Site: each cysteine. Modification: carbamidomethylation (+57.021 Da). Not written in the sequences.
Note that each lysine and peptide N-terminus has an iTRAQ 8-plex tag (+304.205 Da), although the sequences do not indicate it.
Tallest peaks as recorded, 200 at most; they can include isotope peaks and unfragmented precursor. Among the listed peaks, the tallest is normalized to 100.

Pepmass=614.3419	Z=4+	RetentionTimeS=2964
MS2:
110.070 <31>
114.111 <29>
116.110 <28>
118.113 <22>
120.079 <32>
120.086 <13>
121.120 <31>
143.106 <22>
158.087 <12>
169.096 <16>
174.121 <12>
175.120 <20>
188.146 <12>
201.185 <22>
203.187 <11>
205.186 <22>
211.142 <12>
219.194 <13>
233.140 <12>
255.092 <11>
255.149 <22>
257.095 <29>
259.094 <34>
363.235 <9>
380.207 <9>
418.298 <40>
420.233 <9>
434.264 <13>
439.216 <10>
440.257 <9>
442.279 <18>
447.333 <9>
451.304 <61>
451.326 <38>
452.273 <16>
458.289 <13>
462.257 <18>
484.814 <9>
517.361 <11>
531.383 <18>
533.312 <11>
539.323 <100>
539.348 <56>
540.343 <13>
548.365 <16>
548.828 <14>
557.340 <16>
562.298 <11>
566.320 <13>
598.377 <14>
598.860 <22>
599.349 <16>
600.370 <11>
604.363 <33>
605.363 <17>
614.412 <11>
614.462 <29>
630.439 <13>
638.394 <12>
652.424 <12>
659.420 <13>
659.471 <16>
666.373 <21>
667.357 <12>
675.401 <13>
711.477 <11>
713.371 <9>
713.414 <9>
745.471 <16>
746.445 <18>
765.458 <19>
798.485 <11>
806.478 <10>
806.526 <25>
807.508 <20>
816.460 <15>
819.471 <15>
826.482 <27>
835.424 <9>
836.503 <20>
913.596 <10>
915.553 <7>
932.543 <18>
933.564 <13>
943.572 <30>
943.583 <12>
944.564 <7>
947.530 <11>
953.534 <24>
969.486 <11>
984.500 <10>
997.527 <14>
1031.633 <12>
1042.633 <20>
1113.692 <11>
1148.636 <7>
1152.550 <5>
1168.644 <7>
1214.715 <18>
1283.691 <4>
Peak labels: 175.120: y1 +R; 442.279: y4 +GLP; 539.323: y5 +P; 652.424: y6 +L; 418.298: b1 +L; 531.383: b2 +L; 806.526: b4 +QF; 943.572: b5 +H; 1042.633: b6 +V; 1113.692: b7 +A; 557.340: b7++; 1214.715: b8 +T; 255.149: y2-NH3; 548.828: b7-NH3++; 598.860: b8-H2O++; 599.349: b8-NH3++; 110.070: immonium H; 114.111: reporter ion; 116.110: reporter ion; 118.113: reporter ion; 121.120: reporter ion
Peptide: LLQFHVATMVDNELPGLPR
Assignment confidence: near certain
Mods: only the fixed ones
Elemental formula: C104[13C]7H180N29[15N]O30S
Mass error: -0.9 ppm
Intensity explained: 31%
Bonds covered: 11 of 18
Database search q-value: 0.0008
Protein: DNA-directed RNA polymerase subunit (POLR2A, A0ABI7Y973)
Protein's organism: Felis catus
Order not fixed by the main ion series: Q3-F4, M9-E13, G16-P18

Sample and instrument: The sample was prepared from Felis catus. Enzyme used for proteolysis: trypsin. Source instrument: TripleTOF 5600.